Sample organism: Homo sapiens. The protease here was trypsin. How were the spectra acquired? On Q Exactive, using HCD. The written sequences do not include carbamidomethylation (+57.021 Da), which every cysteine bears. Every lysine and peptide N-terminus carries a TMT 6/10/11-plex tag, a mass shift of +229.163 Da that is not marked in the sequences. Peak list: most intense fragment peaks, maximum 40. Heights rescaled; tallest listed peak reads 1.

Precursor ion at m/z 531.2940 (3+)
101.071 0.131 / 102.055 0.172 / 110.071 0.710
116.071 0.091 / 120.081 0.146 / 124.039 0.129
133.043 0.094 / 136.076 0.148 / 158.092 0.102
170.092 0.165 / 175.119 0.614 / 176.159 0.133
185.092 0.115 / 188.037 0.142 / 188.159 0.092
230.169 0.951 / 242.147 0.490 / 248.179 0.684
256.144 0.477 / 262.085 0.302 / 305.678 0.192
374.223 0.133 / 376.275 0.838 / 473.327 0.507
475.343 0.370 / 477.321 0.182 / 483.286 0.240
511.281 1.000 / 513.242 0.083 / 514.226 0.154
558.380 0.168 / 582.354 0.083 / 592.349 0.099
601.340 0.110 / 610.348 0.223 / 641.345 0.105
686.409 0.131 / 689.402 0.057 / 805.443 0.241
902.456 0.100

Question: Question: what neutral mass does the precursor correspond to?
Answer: Taking the proton mass 1.00728 off the m/z and then multiplying by 3 gives 1590.860 Da.

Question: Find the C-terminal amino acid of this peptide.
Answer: Lysine, K.

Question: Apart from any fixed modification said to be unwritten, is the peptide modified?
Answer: Yes - oxidation on M8.

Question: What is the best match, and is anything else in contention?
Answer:
  GSHVLSCM(+15.99)VK - 0.98

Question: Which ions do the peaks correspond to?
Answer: y1 = 376.275, y2 = 475.343, b2 = 374.223, b3 = 511.281, b3++ = 256.144, b4 = 610.348, b4++ = 305.678, y3-CH4SO = 558.380, y5-CH4SO = 805.443, a3 = 483.286, a4 = 582.354, imm. H = 110.071, imm. C(cam) = 133.043, whole tag = 230.169

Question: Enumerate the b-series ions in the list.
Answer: b2, b3 and b4.

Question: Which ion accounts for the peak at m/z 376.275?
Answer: At m/z 376.275 the ion is y1, which denotes the last residue (K), charge 1+.

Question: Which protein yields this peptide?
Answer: Tyrosine-protein kinase BAZ1B (BAZ1B, Q9UIG0), residues 1422 to 1431.